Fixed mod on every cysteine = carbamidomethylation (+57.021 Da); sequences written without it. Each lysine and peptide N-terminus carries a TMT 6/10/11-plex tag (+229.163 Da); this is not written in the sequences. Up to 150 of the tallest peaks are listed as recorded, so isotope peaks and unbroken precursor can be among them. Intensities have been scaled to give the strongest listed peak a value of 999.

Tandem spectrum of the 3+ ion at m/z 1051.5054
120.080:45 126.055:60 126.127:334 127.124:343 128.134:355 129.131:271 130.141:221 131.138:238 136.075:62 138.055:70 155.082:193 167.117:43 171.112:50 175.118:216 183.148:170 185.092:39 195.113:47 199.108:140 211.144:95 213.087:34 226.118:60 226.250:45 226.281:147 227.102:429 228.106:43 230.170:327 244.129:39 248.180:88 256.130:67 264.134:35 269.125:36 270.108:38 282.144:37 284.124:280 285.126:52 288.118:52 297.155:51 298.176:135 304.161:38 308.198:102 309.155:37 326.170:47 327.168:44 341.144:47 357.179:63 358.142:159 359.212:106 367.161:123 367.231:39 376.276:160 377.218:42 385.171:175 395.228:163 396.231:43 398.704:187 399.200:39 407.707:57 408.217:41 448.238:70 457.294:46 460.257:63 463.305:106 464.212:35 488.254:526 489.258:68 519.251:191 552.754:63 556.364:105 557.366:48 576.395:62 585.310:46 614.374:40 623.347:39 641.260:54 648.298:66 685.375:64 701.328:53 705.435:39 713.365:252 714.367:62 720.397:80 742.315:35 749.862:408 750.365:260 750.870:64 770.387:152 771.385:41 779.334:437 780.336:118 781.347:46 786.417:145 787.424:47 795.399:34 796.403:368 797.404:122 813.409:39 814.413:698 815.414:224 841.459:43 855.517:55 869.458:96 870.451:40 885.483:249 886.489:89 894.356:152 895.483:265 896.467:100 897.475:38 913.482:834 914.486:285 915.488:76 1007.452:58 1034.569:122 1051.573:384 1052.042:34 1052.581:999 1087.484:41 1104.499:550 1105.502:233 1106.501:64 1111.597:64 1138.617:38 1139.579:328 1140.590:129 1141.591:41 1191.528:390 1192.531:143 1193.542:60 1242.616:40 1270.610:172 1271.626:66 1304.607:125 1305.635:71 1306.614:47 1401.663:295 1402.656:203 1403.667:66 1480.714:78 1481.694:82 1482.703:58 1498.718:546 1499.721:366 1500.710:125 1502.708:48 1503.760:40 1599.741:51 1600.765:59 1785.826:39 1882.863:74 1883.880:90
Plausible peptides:
  EEPQTVPEMPGETPPLSPIDMESQER (99%)
Modified residues: only the fixed ones
Formula: C131[13C]4H215N32[15N]O49S2
Calculated mass: 3151.4892 Da
Explained intensity: 74%
Backbone bonds with an ion: 21 of 25
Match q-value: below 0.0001
Organism: Homo sapiens
Observed mass: 3151.494 Da
Order not shown by the fragments: P7-E8, G11-T13, S23-Q24
Labelled peaks:
- 126.13: reporter
- 127.12: reporter
- 128.13: reporter
- 129.13: reporter
- 130.14: reporter
- 131.14: reporter
- 155.08: PG internal
- 167.12: PP-CO internal
- 171.11: TP-CO internal
- 175.12: y1
- 183.15: PL-CO internal
- 185.09: SP internal
- 195.11: PP internal
- 199.11: TP internal
- 211.14: PL internal
- 226.12: PQ internal
- 227.10: EP internal
- 228.11: EP internal iso1
- 230.17: whole tag
- 270.11: GET-H2O internal
- 284.12: PGE internal
- 285.13: PGE internal iso1
- 288.12: GET internal
- 298.18: TVP internal
- 304.16: y2
- 308.20: PPL internal
- 309.16: PQT-H2O internal
- 326.17: VPE internal
- 327.17: PQT internal
- 358.14: PEM internal
- 359.21: b1
- 385.17: PGET internal
- 395.23: PPLS internal
- 396.23: PPLS internal iso1
- 460.26: a2
- 488.25: b2
- 489.26: b2 iso1
- 519.25: y4
- 552.75: y9++
- 585.31: b3
- 641.26: PEMPGE internal
- 648.30: y5
- 685.38: a4
- 713.37: b4
- 714.37: b4 iso1
- 749.86: y13++
- 750.37: y13++ iso1
- 750.87: y13++ iso2
- 779.33: y6
- 780.34: y6 iso1
- 781.35: y6 iso2
- 786.42: a5
- 787.42: a5 iso1
- 796.40: b5-H2O
- 797.40: b5-H2O iso1
- 814.41: b5
- 815.41: b5 iso1
- 885.48: a6
- 886.49: a6 iso1
- 894.36: y7
- 913.48: b6
- 914.49: b6 iso1
- 915.49: b6 iso2
- 1007.45: y8
- 1104.50: y9
- 1105.50: y9 iso1
- 1106.50: y9 iso2
- 1139.58: b8
- 1140.59: b8 iso1
- 1141.59: b8 iso2
- 1191.53: y10
- 1192.53: y10 iso1
- 1193.54: y10 iso2
- 1242.62: a9
- 1270.61: b9
- 1304.61: y11
- 1401.66: y12
- 1402.66: y12 iso1
- 1403.67: y12 iso2
- 1480.71: y13-H2O
- 1481.69: y13-NH3
- 1482.70: y13-NH3 iso1
- 1498.72: y13
- 1499.72: y13 iso1
- 1785.83: y16
- 1882.86: y17
- 1883.88: y17 iso1

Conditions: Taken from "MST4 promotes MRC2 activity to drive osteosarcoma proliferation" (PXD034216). Material from Homo sapiens was analysed. Experimental condition: strain: SaOS-2; material: osteosarcoma cells; tmt mix: MST4 overexpression and empty vector control, three replicates each. The peptides result from digestion with trypsin. Fragment spectra were generated by HCD and measured on Orbitrap Fusion.